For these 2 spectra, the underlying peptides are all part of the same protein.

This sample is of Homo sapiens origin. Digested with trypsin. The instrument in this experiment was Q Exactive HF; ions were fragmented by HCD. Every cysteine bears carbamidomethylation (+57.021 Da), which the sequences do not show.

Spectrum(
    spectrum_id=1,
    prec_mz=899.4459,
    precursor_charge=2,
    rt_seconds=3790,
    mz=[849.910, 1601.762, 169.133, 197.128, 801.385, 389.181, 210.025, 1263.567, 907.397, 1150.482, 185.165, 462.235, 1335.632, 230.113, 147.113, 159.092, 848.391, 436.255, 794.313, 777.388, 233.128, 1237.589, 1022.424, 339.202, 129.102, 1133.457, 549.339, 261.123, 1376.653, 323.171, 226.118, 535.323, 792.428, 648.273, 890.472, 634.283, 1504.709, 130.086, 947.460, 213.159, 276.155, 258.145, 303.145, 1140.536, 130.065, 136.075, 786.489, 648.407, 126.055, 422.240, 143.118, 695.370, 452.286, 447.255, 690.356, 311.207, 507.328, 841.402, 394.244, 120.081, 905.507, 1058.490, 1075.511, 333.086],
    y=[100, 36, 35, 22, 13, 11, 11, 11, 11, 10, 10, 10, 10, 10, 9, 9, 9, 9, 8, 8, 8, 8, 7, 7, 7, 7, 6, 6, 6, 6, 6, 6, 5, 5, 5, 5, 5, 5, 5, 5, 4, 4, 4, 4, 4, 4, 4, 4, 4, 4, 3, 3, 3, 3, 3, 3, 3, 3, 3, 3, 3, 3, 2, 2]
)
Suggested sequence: VPPGALIQDICGDWEK - near certain, 99%
Assignments:
ion	m/z
y1-H2O	129.102
y1-NH3	130.086
y1	147.113
immonium W	159.092
a2	169.133
b2	197.128
internal-PGA	226.118
y2-H2O	258.145
y2	276.155
internal-PPGA	323.171
internal-CGD	333.086
internal-PGAL	339.202
a5	394.244
b5	422.240
internal-PPGAL	436.255
internal-PGALI	452.286
y3	462.235
a6	507.328
b6	535.323
internal-PPGALI	549.339
y5	634.283
b7	648.407
y6	794.313
y14++	801.385
y15-NH3++	841.402
y15++	849.910
y7	907.397
y8	1022.424
y9-NH3	1133.457
y9	1150.482
y10	1263.567
y11	1376.653
y13	1504.709
y14	1601.762

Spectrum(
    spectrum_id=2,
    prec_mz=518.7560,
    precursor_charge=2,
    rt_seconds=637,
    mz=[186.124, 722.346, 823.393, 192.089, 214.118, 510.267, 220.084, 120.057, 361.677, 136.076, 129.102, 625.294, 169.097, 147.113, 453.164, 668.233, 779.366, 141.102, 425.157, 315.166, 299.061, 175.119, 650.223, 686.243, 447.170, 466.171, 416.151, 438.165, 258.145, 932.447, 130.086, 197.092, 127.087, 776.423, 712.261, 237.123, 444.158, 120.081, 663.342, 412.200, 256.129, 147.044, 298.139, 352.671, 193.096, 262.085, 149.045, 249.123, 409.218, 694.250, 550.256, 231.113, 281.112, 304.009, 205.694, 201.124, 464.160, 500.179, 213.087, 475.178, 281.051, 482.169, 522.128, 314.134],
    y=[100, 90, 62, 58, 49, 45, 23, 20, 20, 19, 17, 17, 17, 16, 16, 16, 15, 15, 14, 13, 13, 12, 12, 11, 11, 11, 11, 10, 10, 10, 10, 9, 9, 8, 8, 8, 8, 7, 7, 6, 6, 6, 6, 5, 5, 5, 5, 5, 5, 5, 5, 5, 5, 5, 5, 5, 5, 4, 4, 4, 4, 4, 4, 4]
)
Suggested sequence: NVTPDTAYR - near certain, 99%
Assignments:
ion	m/z
immonium Y	136.076
y1	175.119
a2	186.124
b2-NH3	197.092
internal-VT	201.124
internal-PD	213.087
b2	214.118
b3-NH3	298.139
internal-TPD	314.134
b3	315.166
y6-H2O++	352.671
y6++	361.677
y3	409.218
y7++	412.200
y4	510.267
y5	625.294
y6	722.346
y7	823.393

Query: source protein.
NACHT, LRR and PYD domains-containing protein 7 (NLRP7, Q8WX94).

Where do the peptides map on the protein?
VPPGALIQDICGDWEK (260-275), NVTPDTAYR (713-721).

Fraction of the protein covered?
25 of 980 residues; coverage 3%.